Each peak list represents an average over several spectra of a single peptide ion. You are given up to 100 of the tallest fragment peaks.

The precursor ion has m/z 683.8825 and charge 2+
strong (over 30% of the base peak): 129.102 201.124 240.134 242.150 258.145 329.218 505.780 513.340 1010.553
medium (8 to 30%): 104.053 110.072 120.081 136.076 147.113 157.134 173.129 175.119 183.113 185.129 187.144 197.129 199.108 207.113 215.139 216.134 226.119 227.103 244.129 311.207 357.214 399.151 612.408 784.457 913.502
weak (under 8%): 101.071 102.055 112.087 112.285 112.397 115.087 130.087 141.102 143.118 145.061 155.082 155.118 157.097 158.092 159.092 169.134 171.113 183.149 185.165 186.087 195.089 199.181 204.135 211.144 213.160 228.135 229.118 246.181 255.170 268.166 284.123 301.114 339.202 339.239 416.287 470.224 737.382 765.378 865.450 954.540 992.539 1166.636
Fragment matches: y1 at 147.113, y2 at 246.181, y4 at 416.287, y5 at 513.340, y6 at 612.408, y8 at 784.457, y9 at 913.502, y10 at 1010.553, y10^2 at 505.780, y12 at 1166.636, b2 at 201.124, b3 at 258.145, b4 at 357.214, y1-18 at 129.102, y1-17 at 130.087, y10-18 at 992.539, b2-18 at 183.113, b3-18 at 240.134, b4-18 at 339.202, a2 at 173.129, a4 at 329.218, GL-28 internal at 143.118, SG internal at 145.061, PG internal at 155.082, GV internal at 157.097, VP-28 internal at 169.134, GL internal at 171.113, LV-28 internal at 185.165, VP internal at 197.129, PE-28 internal at 199.108, LV internal at 213.160, SGV-18 internal at 226.119, PE internal at 227.103, SGV internal at 244.129, PGL internal at 268.166, PEG internal at 284.123, PEGD internal at 399.151, immonium E at 102.055
Putative peptide: LSGVPEGDVPGLVK - 0.99
Modified residues: none
Molecular formula: C61H103N15O20
Share of listed intensity explained: 69%
Cleavages seen: 10 of 13
Organism: Escherichia coli

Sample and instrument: Origin (species): Escherichia coli. MS2 fragmentation method: HCD.